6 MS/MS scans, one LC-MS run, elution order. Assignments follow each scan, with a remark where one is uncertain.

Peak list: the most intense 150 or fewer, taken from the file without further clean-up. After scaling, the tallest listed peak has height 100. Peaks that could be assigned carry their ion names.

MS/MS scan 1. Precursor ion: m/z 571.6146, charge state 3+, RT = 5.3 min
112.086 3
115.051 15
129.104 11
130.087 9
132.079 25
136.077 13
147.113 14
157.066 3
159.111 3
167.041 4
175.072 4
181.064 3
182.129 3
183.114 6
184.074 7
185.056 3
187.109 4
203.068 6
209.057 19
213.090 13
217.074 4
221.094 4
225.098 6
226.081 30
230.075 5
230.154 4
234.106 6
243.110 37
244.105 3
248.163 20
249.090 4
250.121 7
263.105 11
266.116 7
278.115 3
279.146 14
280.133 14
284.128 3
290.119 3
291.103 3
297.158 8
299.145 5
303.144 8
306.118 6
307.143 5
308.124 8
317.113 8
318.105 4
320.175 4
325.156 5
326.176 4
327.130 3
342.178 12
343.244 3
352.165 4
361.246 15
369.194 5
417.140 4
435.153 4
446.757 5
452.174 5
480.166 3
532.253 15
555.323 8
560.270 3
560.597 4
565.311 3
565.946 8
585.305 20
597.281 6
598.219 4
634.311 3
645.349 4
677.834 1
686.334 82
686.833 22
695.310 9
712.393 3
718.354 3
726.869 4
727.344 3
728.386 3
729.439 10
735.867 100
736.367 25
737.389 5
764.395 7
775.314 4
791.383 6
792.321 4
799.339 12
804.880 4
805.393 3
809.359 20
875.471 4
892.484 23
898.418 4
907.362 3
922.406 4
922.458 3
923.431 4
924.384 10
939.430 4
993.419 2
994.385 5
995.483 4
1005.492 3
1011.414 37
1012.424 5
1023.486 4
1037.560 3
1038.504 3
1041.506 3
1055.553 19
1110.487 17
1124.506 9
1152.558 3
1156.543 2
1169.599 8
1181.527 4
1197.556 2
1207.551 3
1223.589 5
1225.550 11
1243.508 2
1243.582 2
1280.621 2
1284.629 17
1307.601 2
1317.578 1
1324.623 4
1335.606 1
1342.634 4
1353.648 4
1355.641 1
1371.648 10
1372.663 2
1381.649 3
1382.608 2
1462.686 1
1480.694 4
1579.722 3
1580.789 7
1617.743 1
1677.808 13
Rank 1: no reliable match

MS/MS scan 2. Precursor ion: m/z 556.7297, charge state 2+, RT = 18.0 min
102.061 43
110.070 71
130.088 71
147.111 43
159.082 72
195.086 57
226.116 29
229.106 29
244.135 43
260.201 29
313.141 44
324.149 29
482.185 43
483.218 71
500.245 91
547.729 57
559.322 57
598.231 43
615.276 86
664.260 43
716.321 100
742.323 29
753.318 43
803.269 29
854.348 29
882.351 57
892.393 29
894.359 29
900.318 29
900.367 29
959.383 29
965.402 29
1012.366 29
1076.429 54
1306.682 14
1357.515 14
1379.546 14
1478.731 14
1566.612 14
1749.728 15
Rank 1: no confident match

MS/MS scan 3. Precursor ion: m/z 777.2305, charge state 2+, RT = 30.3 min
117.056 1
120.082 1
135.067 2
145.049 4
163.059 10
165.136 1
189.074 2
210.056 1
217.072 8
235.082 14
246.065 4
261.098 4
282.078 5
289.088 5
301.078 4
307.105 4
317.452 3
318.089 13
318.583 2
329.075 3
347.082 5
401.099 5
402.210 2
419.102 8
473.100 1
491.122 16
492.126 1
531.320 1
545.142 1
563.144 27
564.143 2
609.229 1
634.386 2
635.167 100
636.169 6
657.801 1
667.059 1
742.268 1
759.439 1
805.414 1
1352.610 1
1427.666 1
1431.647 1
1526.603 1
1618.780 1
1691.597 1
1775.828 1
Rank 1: no peptide assigned

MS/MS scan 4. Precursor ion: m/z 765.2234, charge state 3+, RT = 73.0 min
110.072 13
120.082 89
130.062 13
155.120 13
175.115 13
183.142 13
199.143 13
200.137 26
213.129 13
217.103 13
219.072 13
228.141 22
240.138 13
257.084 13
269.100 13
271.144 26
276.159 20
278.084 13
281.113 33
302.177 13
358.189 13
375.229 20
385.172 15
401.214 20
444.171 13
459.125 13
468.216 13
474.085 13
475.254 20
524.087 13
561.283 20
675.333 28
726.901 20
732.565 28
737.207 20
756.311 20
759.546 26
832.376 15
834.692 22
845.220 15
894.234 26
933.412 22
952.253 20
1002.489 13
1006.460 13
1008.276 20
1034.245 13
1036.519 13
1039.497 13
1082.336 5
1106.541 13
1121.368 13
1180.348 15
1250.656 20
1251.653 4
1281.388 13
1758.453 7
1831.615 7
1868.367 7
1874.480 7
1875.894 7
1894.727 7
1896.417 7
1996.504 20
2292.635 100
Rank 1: none found

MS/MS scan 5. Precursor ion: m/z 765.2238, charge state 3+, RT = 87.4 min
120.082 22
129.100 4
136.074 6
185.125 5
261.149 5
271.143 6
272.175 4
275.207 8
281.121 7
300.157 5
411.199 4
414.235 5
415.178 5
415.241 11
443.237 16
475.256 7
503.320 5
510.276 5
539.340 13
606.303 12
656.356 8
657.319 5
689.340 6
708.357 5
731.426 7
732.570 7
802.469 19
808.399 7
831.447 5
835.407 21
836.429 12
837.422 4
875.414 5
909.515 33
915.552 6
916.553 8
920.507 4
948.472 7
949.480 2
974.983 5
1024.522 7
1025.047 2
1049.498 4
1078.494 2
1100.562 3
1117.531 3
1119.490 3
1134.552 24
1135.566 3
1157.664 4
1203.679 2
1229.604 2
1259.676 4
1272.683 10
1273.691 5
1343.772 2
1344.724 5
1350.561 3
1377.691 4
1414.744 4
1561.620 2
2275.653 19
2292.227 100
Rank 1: none found

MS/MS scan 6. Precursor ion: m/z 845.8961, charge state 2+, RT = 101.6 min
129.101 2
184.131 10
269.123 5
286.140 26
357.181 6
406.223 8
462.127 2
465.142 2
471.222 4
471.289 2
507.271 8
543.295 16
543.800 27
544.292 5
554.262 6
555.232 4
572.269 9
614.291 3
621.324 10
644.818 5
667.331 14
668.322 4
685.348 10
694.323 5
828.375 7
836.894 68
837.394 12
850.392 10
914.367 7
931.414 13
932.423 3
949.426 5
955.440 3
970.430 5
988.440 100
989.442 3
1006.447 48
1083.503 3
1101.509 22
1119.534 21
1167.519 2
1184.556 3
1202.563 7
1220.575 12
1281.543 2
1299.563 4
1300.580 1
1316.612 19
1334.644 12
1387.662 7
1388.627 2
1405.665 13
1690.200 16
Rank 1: no reliable match

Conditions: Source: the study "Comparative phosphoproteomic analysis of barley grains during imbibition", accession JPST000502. Conditions of this sample: organism: Hordeum vulgare; strain: Golden Promise; material: embryo; extract: phosphopeptide enrichment (HAMMOC, titania). Protease for the digest: trypsin. The peptides were measured on TripleTOF 5600.